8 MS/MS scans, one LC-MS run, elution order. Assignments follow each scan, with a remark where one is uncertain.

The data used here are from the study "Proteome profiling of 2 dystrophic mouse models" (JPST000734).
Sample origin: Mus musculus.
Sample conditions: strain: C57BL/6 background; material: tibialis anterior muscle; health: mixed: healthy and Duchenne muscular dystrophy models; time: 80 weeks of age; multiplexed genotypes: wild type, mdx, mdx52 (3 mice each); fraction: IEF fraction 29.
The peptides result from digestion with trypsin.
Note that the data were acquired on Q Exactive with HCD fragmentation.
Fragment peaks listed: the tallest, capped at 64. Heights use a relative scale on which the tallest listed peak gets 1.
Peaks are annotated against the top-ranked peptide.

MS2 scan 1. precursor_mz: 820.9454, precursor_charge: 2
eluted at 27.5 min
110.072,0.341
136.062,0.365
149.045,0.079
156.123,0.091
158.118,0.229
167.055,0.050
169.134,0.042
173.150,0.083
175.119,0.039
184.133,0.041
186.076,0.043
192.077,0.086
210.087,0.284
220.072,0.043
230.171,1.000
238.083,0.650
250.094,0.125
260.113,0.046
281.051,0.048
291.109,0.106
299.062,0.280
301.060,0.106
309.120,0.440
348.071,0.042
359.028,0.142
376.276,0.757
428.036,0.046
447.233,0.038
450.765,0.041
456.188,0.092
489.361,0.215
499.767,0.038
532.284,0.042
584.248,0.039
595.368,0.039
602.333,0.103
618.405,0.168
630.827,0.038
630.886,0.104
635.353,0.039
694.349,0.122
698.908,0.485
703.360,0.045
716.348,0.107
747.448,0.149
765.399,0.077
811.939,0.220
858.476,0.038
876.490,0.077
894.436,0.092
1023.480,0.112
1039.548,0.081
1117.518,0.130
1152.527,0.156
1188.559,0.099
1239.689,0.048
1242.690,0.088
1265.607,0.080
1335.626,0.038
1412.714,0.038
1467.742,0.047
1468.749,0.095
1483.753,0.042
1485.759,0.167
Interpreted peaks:
376.276  y1
489.361  y2
618.405  y3
747.448  y4
876.490  y5
1039.548  y6
698.908  y7(2+)
602.333  b3
765.399  b4
894.436  b5
1023.480  b6
1152.527  b7
1265.607  b8
858.476  y5-H2O
811.939  precursor-H2O(2+)
230.171  whole tag
Best hit: EDK[+229.1629]YEEEIK[+229.1629]
Conf.: 99%
Mods: a TMT 6/10/11-plex tag on K3 and a TMT 6/10/11-plex tag on K9

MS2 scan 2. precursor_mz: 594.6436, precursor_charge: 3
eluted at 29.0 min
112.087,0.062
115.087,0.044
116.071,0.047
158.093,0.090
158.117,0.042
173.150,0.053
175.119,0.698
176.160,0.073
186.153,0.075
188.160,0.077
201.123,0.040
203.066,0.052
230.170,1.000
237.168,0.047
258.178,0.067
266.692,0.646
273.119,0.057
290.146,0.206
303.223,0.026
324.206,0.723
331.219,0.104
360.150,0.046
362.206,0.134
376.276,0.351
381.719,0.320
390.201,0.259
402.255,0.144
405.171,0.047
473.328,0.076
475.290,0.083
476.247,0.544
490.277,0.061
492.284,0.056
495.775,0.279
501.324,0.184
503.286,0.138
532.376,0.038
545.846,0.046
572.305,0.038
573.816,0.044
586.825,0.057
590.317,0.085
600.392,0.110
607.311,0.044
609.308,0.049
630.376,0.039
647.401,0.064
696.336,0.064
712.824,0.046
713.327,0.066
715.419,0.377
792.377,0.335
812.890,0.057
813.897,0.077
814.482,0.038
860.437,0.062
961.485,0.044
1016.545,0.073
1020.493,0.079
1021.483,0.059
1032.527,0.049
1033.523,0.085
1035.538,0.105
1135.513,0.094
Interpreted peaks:
376.276  y1
532.376  y2
266.692  y2(2+)
647.401  y3
324.206  y3(2+)
381.719  y4(2+)
495.775  y6(2+)
390.201  b1
503.286  b2
590.317  b3
792.377  b5
1020.493  b7
1135.513  b8
258.178  y2-NH3(2+)
630.376  y3-NH3
860.437  y5-NH3
572.305  b3-H2O
362.206  a1
475.290  a2
201.123  LS internal
203.066  SD internal
112.087  Imm-R-NH3
230.170  whole tag
Best hit: [+229.1629]-C[+57.0215]LSSDLDDDRK[+229.1629]
Conf.: 99%
Mods: a TMT 6/10/11-plex tag on the N-terminus, carbamidomethylation on C1 and a TMT 6/10/11-plex tag on K11

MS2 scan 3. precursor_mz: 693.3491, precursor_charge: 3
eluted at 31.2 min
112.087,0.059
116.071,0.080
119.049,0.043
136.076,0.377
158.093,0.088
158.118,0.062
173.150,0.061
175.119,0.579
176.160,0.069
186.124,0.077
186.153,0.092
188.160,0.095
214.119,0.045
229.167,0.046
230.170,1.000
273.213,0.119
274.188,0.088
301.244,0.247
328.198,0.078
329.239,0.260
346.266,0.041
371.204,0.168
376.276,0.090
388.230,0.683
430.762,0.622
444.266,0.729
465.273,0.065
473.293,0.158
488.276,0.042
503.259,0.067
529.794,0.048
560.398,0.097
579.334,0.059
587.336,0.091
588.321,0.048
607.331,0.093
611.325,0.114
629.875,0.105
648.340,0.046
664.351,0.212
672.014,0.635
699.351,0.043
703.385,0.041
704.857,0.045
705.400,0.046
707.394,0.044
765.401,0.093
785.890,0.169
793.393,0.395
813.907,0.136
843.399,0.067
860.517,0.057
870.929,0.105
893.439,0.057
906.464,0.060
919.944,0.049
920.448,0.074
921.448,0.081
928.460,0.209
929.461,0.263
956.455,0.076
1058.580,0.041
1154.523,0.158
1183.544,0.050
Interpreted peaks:
175.119  y1
274.188  y2
388.230  y3
503.259  y4
860.517  y5
430.762  y5(2+)
488.276  y6(2+)
329.239  b1
444.266  b2
607.331  b3
664.351  b4
793.393  b5
956.455  b6
158.093  y1-NH3
371.204  y3-NH3
1058.580  y7-CH4SO
1154.523  b8-CH4SO
301.244  a1
579.334  a3
765.401  a5
928.460  a6
672.014  precursor-CH4SO(3+)
186.124  NV-CO internal
214.119  NV internal
473.293  DK[+229.1629] internal
587.336  K[+229.1629]N[+0.9840]N internal
588.321  DK[+229.1629]N[+0.9840] internal
112.087  Imm-R-NH3
136.076  Imm-Y
230.170  whole tag
Best hit: [+229.1629]-VDYGEYM[+15.9949]DK[+229.1629]N[+0.9840]NVR
Conf.: 99%
Mods: a TMT 6/10/11-plex tag on the N-terminus, oxidation on M7, a TMT 6/10/11-plex tag on K9 and deamidation on N10

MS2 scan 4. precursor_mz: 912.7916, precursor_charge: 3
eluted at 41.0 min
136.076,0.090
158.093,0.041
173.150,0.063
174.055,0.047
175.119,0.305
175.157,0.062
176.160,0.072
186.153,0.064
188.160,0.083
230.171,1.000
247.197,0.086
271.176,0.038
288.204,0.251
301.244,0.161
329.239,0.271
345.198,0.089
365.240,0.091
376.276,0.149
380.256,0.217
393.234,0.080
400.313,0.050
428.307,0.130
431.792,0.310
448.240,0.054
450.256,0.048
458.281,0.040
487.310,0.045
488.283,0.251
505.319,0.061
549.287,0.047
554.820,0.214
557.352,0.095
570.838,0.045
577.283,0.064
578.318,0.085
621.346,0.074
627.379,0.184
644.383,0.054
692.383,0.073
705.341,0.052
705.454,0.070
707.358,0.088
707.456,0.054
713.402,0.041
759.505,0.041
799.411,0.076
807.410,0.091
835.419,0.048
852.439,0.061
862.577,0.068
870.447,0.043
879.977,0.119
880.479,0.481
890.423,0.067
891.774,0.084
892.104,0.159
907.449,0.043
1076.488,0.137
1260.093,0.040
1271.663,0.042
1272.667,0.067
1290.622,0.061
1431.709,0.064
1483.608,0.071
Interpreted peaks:
376.276  y1
505.319  y2
862.577  y3
431.792  y3(2+)
570.838  y5(2+)
627.379  y6(2+)
713.402  y8(2+)
393.234  b1
450.256  b2
578.318  b3
707.358  b4
835.419  b5
1483.608  b10
487.310  y2-H2O
365.240  a1
136.076  Imm-Y
230.171  whole tag
Best hit: [+229.1629]-YGQEQW[+31.9898]EEGDLYDK[+229.1629]EK[+229.1629]
Conf.: 85%
Mods: a TMT 6/10/11-plex tag on the N-terminus, dioxidation on W6, a TMT 6/10/11-plex tag on K14 and a TMT 6/10/11-plex tag on K16

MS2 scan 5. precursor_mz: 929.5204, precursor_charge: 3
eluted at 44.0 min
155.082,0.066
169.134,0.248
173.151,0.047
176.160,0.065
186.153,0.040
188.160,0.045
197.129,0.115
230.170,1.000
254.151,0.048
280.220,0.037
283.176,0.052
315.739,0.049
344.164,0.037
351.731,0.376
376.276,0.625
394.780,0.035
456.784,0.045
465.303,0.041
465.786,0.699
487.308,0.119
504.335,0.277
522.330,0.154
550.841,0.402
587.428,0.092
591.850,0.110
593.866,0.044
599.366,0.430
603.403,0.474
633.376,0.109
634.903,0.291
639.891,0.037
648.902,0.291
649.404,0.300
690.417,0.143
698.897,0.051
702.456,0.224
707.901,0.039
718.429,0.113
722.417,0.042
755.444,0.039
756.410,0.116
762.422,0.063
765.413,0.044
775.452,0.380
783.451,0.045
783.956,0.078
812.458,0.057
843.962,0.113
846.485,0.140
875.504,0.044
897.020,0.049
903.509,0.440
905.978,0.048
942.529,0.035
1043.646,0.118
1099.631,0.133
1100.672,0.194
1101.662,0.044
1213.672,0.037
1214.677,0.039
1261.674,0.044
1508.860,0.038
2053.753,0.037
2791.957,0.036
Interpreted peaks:
376.276  y1
504.335  y2
603.403  y3
718.429  y4
775.452  y5
846.485  y6
903.509  y7
1099.631  y9
1213.672  y11
587.428  b1
702.456  b2
351.731  b2(2+)
465.786  b4(2+)
1043.646  b5
522.330  b5(2+)
1100.672  b6
550.841  b6(2+)
599.366  b7(2+)
648.902  b8(2+)
722.417  b9(2+)
843.962  b12(2+)
487.308  y2-NH3
456.784  b4-H2O(2+)
639.891  b8-H2O(2+)
155.082  GP internal
169.134  PV-CO internal
197.129  PV internal
254.151  GPV internal
344.164  PVM[+15.9949] internal
230.170  whole tag
649.404  b8(2+) M+1
1214.677  y11 M+1
Best hit: [+229.1629]-K[+229.1629]DIDLGPVM[+15.9949]EGGPVGAGDVQK[+229.1629] with an M+1 precursor
Conf.: 99%
Mods: a TMT 6/10/11-plex tag on the N-terminus, a TMT 6/10/11-plex tag on K1, oxidation on M9 and a TMT 6/10/11-plex tag on K21

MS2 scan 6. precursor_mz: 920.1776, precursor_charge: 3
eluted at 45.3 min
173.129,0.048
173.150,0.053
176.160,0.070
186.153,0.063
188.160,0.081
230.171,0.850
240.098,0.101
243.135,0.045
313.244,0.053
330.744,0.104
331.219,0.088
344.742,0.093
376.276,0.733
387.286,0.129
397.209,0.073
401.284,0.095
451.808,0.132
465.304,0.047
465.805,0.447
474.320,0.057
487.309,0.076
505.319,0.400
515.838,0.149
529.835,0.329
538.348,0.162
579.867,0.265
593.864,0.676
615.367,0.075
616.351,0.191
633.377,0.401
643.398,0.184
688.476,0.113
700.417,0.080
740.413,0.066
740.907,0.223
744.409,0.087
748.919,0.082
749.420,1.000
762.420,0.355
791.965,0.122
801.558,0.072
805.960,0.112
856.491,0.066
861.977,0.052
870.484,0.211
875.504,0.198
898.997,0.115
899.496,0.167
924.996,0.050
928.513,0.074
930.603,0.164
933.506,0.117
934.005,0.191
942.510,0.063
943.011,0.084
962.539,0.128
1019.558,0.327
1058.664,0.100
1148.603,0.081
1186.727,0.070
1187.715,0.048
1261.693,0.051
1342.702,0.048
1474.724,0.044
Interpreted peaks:
376.276  y1
505.319  y2
633.377  y3
762.420  y4
875.504  y5
962.539  y6
1019.558  y7
1148.603  y8
1261.693  y9
331.219  b1
688.476  b2
344.742  b2(2+)
801.558  b3
401.284  b3(2+)
930.603  b4
465.805  b4(2+)
1058.664  b5
529.835  b5(2+)
1186.727  b6
593.864  b6(2+)
643.398  b7(2+)
749.420  b9(2+)
805.960  b10(2+)
870.484  b11(2+)
898.997  b12(2+)
942.510  b13(2+)
487.309  y2-H2O
615.367  y3-H2O
616.351  y3-NH3
744.409  y4-H2O
740.413  b9-H2O(2+)
740.907  b9-NH3(2+)
861.977  b11-NH3(2+)
933.506  b13-H2O(2+)
934.005  b13-NH3(2+)
243.135  LE internal
230.171  whole tag
899.496  b12(2+) M+1
943.011  b13(2+) M+1
Best hit: [+229.1629]-TK[+229.1629]LEQQVDD[-18.0106]LEGSLEQEK[+229.1629]
Conf.: 45%
Lower-ranked matches: [+229.1629]-TK[+229.1629]LEQQVD[-18.0106]DLEGSLEQEK[+229.1629] (confidence 45%)
The site of the modification is ambiguous.

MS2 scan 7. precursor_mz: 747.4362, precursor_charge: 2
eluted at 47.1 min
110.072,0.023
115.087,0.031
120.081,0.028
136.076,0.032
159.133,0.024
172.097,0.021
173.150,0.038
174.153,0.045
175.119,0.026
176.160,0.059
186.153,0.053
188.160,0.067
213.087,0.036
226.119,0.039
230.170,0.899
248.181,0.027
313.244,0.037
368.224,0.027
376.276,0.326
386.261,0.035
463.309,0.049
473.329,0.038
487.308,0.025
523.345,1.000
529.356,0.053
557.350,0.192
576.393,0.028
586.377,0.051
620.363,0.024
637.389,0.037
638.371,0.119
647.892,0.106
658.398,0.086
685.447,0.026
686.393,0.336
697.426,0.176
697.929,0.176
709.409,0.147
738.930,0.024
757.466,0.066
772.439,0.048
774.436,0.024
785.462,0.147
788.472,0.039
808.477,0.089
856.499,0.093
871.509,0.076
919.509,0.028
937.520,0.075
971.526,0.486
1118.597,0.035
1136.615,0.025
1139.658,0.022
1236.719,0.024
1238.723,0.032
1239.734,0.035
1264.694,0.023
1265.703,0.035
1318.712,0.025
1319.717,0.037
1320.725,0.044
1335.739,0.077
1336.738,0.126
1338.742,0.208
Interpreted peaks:
376.276  y1
523.345  y2
638.371  y3
709.409  y4
808.477  y5
937.520  y6
557.350  b2
686.393  b3
785.462  b4
856.499  b5
971.526  b6
1118.597  b7
620.363  y3-H2O
919.509  y6-H2O
529.356  a2
658.398  a3
757.466  a4
120.081  Imm-F
230.170  whole tag
Best hit: [+229.1629]-VK[+100.0160]EVADFK[+229.1629]
Conf.: 90%
Mods: a TMT 6/10/11-plex tag on the N-terminus, succinylation on K2 and a TMT 6/10/11-plex tag on K8

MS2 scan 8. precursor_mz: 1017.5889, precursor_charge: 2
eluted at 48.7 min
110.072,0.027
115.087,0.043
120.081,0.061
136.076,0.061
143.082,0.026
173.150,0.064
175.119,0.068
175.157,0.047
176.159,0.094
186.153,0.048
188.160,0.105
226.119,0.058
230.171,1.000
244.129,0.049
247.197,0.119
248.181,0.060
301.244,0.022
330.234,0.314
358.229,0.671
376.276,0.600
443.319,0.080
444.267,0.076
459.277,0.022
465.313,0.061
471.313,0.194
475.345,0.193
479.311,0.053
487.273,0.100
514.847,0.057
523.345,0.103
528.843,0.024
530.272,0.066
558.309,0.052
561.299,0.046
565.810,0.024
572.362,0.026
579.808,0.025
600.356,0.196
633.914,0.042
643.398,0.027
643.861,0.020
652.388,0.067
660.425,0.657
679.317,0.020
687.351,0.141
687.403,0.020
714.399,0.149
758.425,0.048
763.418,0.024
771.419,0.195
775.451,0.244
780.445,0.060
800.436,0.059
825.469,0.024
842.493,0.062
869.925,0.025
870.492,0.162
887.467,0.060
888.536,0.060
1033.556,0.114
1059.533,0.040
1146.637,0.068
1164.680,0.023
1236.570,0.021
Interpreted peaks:
376.276  y1
475.345  y2
660.425  y4
775.451  y5
888.536  y6
1164.680  y8
358.229  b1
471.313  b2
600.356  b3
714.399  b4
771.419  b5
870.492  b6
1033.556  b7
1146.637  b8
643.398  y4-NH3
758.425  y5-NH3
330.234  a1
443.319  a2
572.362  a3
842.493  a6
136.076  Imm-Y
230.171  whole tag
Best hit: [+229.1629]-QIENGVYLIN[+0.9840]GQVK[+229.1629]
Conf.: 99%
Mods: a TMT 6/10/11-plex tag on the N-terminus, deamidation on N10 and a TMT 6/10/11-plex tag on K14